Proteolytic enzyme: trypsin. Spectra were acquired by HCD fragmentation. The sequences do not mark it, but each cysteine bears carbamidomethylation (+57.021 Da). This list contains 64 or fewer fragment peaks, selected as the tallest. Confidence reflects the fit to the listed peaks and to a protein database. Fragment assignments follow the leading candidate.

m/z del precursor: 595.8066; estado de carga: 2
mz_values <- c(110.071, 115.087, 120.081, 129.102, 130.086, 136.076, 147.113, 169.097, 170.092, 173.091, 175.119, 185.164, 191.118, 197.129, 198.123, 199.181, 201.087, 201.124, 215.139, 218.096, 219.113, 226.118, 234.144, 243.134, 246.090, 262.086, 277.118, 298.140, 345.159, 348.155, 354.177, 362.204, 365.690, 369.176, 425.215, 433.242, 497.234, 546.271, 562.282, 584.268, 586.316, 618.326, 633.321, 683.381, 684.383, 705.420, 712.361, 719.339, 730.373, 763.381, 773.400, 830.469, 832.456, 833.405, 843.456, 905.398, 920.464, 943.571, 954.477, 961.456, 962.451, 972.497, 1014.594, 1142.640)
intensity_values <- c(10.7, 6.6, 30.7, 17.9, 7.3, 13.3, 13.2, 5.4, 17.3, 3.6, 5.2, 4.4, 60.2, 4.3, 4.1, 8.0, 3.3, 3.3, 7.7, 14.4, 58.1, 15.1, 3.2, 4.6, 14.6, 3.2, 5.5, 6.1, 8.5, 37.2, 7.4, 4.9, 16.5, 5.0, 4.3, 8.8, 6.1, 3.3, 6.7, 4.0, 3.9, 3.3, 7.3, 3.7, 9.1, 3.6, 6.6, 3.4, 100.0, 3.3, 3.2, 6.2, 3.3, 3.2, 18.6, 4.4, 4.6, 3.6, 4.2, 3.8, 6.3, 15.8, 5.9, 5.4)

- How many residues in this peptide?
  11 amino acid residues.

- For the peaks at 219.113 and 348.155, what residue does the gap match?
  Observed difference: 129.042. Matching residue: glutamate (E). Residue mass: 129.043.

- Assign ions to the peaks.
  730.373 is y7, 191.118 is a2, 219.113 is b2, 348.155 is b3, 120.081 is Imm-F, 843.456 is y8, 129.102 is y1-H2O, 365.690 is y7++, 972.497 is y9, 147.113 is y1, 433.242 is y4, 215.139 is internal-EL-CO, 633.321 is y6, 130.086 is y1-NH3, 562.282 is y5, 712.361 is y7-H2O, 497.234 is internal-PAEAQ, 298.140 is internal-PAE, 277.118 is internal-FE, 169.097 is internal-PA, 369.176 is internal-PAEA, 362.204 is y3, 243.134 is internal-EL, 584.268 is internal-PAEAQS, 173.091 is internal-AE-CO, 201.087 is internal-AE, 234.144 is y2

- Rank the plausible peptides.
  1. AFELPAEAQSK, 99%